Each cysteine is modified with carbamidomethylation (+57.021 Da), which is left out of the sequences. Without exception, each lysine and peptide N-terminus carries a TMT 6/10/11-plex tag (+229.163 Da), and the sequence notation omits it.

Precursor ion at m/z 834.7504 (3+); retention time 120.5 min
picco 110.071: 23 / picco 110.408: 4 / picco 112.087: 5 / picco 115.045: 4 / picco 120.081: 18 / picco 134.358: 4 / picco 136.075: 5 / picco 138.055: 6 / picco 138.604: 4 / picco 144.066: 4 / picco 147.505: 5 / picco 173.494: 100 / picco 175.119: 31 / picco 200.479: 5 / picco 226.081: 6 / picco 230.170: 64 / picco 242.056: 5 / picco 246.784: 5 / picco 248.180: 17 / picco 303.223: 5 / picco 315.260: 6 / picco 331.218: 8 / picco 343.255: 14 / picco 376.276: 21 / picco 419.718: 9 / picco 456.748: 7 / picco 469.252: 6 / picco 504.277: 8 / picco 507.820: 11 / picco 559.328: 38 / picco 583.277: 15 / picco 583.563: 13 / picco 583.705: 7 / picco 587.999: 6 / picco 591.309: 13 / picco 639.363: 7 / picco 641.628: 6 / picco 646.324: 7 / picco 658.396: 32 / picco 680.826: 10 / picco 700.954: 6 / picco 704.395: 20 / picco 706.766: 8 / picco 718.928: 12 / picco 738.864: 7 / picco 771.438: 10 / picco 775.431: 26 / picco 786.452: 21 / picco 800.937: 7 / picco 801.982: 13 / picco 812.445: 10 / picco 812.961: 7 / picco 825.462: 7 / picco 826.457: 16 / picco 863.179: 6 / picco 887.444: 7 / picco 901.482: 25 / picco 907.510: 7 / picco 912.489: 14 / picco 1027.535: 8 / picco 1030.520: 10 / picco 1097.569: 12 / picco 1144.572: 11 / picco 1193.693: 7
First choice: LTDVQDENFNANHALSSLER
Reliability: 99%
Modifications: only the fixed ones; Share of listed intensity explained: 47%; Cleavages seen: 14 of 19; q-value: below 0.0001
Peaks accounted for:
picco 110.071: 23 = imm H / picco 110.408: 4 = ? / picco 112.087: 5 = imm R-NH3 / picco 115.045: 4 = ? / picco 120.081: 18 = imm F / picco 134.358: 4 = ? / picco 136.075: 5 = ? / picco 138.055: 6 = ? / picco 138.604: 4 = ? / picco 144.066: 4 = ? / picco 147.505: 5 = ? / picco 173.494: 100 = ? / picco 175.119: 31 = y1 / picco 200.479: 5 = ? / picco 226.081: 6 = ? / picco 230.170: 64 = intact tag / picco 242.056: 5 = ? / picco 246.784: 5 = ? / picco 248.180: 17 = ? / picco 303.223: 5 = ? / picco 315.260: 6 = a1 / picco 331.218: 8 = ? / picco 343.255: 14 = b1 / picco 376.276: 21 = ? / picco 419.718: 9 = ? / picco 456.748: 7 = y8^2+ / picco 469.252: 6 = ? / picco 504.277: 8 = y4 / picco 507.820: 11 = ? / picco 559.328: 38 = b3 / picco 583.277: 15 = ? / picco 583.563: 13 = ? / picco 583.705: 7 = ? / picco 587.999: 6 = ? / picco 591.309: 13 = y5 / picco 639.363: 7 = ? / picco 641.628: 6 = ? / picco 646.324: 7 = ? / picco 658.396: 32 = b4 / picco 680.826: 10 = ? / picco 700.954: 6 = ? / picco 704.395: 20 = y6 / picco 706.766: 8 = ? / picco 718.928: 12 = ? / picco 738.864: 7 = ? / picco 771.438: 10 = ? / picco 775.431: 26 = y7 / picco 786.452: 21 = b5 / picco 800.937: 7 = ? / picco 801.982: 13 = ? / picco 812.445: 10 = ? / picco 812.961: 7 = ? / picco 825.462: 7 = ? / picco 826.457: 16 = ? / picco 863.179: 6 = ? / picco 887.444: 7 = ? / picco 901.482: 25 = b6 / picco 907.510: 7 = ? / picco 912.489: 14 = y8 / picco 1027.535: 8 = ? / picco 1030.520: 10 = b7 / picco 1097.569: 12 = y10 / picco 1144.572: 11 = b8 / picco 1193.693: 7 = ?

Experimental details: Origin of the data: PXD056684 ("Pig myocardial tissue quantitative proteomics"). The sample is from Sus scrofa domesticus. The study asks how low cumulative doses of doxorubicin affect the myocardium of pigs with pre-existing left ventricular pressure overload from aortic banding. Sixteen pigs were split into control, doxorubicin, banding and banding plus doxorubicin groups, and the heart tissue was analysed by TMT10plex quantitative proteomics, with groups mixed within each multiplex run. Recorded for this sample: strain: Large White; material: myocardial tissue. Digestion protease: trypsin. The instrument was Orbitrap Fusion, and the fragmentation method was HCD.